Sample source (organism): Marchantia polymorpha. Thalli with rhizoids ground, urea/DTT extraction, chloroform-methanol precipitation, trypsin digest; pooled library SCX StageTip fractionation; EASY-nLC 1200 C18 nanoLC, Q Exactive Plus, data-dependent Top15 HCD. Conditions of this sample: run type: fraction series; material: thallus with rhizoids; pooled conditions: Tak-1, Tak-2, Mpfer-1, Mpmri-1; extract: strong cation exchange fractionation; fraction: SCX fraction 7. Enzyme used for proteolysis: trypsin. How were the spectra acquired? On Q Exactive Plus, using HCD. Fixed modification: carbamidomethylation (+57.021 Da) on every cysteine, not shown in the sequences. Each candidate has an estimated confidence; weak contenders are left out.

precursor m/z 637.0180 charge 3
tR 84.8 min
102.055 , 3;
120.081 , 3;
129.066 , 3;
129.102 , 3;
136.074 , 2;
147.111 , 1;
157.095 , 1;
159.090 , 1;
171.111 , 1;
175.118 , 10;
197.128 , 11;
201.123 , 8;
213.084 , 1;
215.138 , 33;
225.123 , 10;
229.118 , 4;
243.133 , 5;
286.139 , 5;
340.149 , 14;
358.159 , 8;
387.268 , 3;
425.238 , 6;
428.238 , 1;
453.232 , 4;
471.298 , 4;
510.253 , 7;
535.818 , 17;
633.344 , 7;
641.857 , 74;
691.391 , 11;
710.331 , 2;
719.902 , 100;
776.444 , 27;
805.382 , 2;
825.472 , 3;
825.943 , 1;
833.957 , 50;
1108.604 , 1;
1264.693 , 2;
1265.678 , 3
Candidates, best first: {"EIDIGVPDEVGRLEVIR": "confident"}
Modifications: none
Molecular formula: C83H141N23O28
Monoisotopic mass: 1908.0316 Da
Backbone bonds with an ion: 9 of 16
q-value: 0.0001
Precursor neutral mass: 1908.032 Da
Ions assigned:
ion	m/z
y1	175.118
y3	387.268
y8^2	471.298
y9^2	535.818
y11^2	641.857
y12^2	691.391
y13^2	719.902
y14^2	776.444
y15^2	833.957
b2	243.133
b3	358.159
y11-H2O	1264.693
y11-NH3	1265.678
y11-NH3^2	633.344
b2-H2O	225.123
b3-H2O	340.149
b4-H2O	453.232
b5-H2O	510.253
a1	102.055
a2	215.138
int. GV-CO	129.102
int. GV	157.095
int. IG	171.111
int. VP	197.128
int. ID-CO	201.123
int. PD	213.084
int. ID	229.118
int. DIG	286.139